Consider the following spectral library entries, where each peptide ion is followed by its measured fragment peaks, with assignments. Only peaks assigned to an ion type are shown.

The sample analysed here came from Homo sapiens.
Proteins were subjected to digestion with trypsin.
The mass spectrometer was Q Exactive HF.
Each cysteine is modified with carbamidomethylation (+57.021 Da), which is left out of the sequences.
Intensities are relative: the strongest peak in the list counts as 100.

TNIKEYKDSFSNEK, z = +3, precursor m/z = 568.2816
```text
[129.103] 100 y1-H2O+,
[216.098] 65 b2+,
[826.359] 53 y7+,
[711.333] 32 y6+,
[147.113] 31 y1+,
[477.234] 23 y4+,
[744.370] 21 y12++,
[230.114] 21 y4-H2O++,
[687.836] 18 y11++,
[624.308] 15 y5+,
[586.324] 13 b5+,
[130.086] 12 y1-NH3+,
[120.080] 11 imm(F),
[1246.573] 11 y10+,
[614.777] 11 y10-H2O++
```
Estimated confidence: 99%

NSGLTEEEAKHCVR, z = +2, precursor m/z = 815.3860
```text
[571.277] 100 y4+,
[1258.583] 95 y10+,
[259.104] 67 b3+,
[1157.542] 62 y9+,
[202.082] 56 b2+,
[434.218] 52 y3+,
[806.874] 51 p-NH3++,
[1028.489] 51 y8+,
[806.375] 47 p-H2O++,
[770.403] 45 y6+,
[899.456] 45 y7+,
[372.187] 37 b4+,
[699.372] 36 y5+,
[175.119] 36 y1+,
[215.140] 26 internal LT,
[758.358] 17 y13++,
[1178.527] 16 b11-H2O+,
[344.194] 15 a4+,
[1428.676] 12 y12+
```
Estimated confidence: 99%

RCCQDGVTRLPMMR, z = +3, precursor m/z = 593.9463
```text
[530.791] 100 y9++,
[720.253] 79 b5+,
[175.119] 43 y1+,
[534.250] 25 y4+,
[887.464] 21 y7-NH3+,
[647.339] 20 y5+,
[588.275] 17 p-NH3+++,
[803.363] 16 b13++,
[777.285] 16 b6+,
[812.375] 15 y13++,
[876.346] 8 b7+,
[703.228] 7 b5-NH3+,
[738.348] 7 b12++ isotope,
[133.044] 7 imm(C(cam)),
[158.092] 6 y1-NH3+,
[737.849] 6 b12++
```
Estimated confidence: 99%

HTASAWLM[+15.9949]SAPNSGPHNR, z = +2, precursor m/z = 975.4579
```text
[878.425] 100 y8+,
[943.456] 73 p-CH4SO++,
[1036.484] 71 y10+,
[239.114] 67 b2+,
[966.940] 52 p-NH3++,
[1296.599] 47 y12+,
[1232.608] 46 y12-CH4SO+,
[949.453] 44 y9+,
[1183.533] 43 y11+,
[1119.525] 42 y11-CH4SO+,
[654.295] 26 b6+,
[966.452] 24 p-H2O++,
[767.384] 21 b7+,
[450.205] 19 b5-H2O+,
[626.301] 17 a6+,
[1482.674] 16 y13+,
[289.163] 15 y2+,
[580.291] 15 y5+,
[468.224] 14 b5+,
[650.304] 14 y6-NH3+
```
Estimated confidence: 99%

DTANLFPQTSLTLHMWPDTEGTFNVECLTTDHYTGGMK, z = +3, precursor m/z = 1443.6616
```text
[1834.308] 100 y32++,
[515.246] 98 b5+,
[402.162] 53 b4+,
[793.367] 52 y7+,
[1512.645] 38 y13+,
[498.221] 36 b5-NH3+,
[662.315] 36 b6+,
[1223.556] 33 y11+,
[1110.490] 31 y10+,
[645.289] 28 b6-NH3+,
[2473.062] 27 y22+,
[1383.598] 25 y12+,
[1825.300] 21 y32-H2O++,
[1237.037] 19 y22++,
[487.252] 19 a5+,
[1856.898] 19 b16+,
[1725.767] 18 y15+,
[656.304] 17 y6+,
[1907.833] 17 y33++,
[493.244] 17 y5+,
[644.304] 17 b6-H2O+,
[2261.020] 16 y20+,
[497.236] 15 b5-H2O+,
[908.394] 12 y8+,
[1611.725] 12 y14+,
[299.171] 12 internal ANL,
[2030.887] 11 y18+,
[2659.127] 11 y23+,
[634.323] 10 a6+,
[392.196] 10 y4+,
[504.211] 10 internal ECLT,
[1670.816] 9 b15+,
[1464.121] 9 y25++,
[1872.856] 9 y16+,
[400.219] 8 internal TANL
```
Estimated confidence: 99%

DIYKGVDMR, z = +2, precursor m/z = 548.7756
```text
[306.159] 100 y2+,
[577.277] 77 y5+,
[201.123] 63 a2+,
[136.076] 62 imm(Y),
[86.097] 41 imm(L/I),
[705.371] 31 y6+,
[84.081] 28 imm(K-NH3),
[868.431] 25 y7+,
[229.118] 23 b2+,
[791.388] 15 b7+,
[292.165] 15 internal YK,
[175.119] 14 y1+,
[434.720] 6 y7++,
[353.188] 6 y6++,
[400.221] 5 internal KGVD,
[392.181] 4 b3+,
[158.093] 3 y1-NH3+,
[289.132] 3 y2-NH3+,
[421.186] 3 y3+
```
Estimated confidence: 99%